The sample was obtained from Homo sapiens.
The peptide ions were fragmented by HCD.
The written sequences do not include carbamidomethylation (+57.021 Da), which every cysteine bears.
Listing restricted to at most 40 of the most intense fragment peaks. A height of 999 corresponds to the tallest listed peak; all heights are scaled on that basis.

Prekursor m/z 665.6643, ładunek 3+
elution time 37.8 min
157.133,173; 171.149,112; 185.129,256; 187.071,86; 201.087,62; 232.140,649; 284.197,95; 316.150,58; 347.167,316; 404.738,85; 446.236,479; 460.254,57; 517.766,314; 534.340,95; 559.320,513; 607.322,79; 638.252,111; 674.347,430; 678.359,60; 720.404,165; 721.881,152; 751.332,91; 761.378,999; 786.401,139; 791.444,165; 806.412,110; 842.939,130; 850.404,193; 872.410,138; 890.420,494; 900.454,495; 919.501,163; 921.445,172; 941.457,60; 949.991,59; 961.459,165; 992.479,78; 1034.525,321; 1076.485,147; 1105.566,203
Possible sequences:
#1 IAVIHGEAQDAESDLVDGR: 99%
Modifications: none; Elemental formula: C83H135N25O32; Theoretical neutral mass: 1993.9705 Da; Precursor mass error: +0.3 ppm; Intensity explained: 76%; Backbone bonds with an ion: 15 of 18; Organism: Homo sapiens; Observed mass: 1993.971 Da; Order not fixed by the main ion series: I4-H5, G6-E7, G18-R19
Peak annotations: 232.14 [y2], 347.17 [y3], 446.24 [y4], 559.32 [y5], 674.35 [y6], 761.38 [y7], 890.42 [y8], 961.46 [y9], 1076.49 [y10], 941.46 [y18^2], 185.13 [b2], 284.20 [b3], 534.34 [b5], 720.40 [b7], 791.44 [b8], 919.50 [b9], 460.25 [b9^2], 1034.53 [b10], 517.77 [b10^2], 1105.57 [b11], 872.41 [y8-H2O], 157.13 [a2], 187.07 [int. GE], 201.09 [int. EA], 316.15 [int. SDL]